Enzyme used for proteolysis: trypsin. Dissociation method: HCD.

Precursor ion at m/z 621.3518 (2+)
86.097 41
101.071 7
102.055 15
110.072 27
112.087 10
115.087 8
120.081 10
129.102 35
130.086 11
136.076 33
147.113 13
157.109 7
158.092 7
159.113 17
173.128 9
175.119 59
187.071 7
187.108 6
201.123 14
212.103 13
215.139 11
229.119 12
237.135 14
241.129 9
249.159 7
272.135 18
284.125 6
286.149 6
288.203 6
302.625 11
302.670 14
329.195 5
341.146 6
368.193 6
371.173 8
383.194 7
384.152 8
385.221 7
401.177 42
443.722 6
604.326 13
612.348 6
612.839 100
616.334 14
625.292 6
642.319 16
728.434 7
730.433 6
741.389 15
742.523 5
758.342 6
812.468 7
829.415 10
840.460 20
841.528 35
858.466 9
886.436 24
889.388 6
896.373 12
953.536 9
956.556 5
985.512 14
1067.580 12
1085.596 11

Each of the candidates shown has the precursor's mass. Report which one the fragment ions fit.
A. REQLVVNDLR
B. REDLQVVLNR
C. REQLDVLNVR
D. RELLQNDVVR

B = REDLQVVLNR.

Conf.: 99%
Peak identities: 86.097 (L/I immonium), 101.071 (Q immonium), 102.055 (E immonium), 112.087 (R-NH3 immonium), 157.109 (y1-H2O), 158.092 (y1-NH3), 175.119 (y1), 201.123 (internal DL-CO), 229.119 (internal DL), 272.135 (y2-NH3), 286.149 (b2), 384.152 (b3-NH3), 385.221 (y3-NH3), 401.177 (b3), 612.348 (precursor-H2O^2), 612.839 (precursor-NH3^2), 625.292 (b5-NH3), 642.319 (b5), 728.434 (y6), 741.389 (b6), 840.460 (b7), 841.528 (y7), 953.536 (b8), 956.556 (y8), 1067.580 (b9), 1085.596 (y9)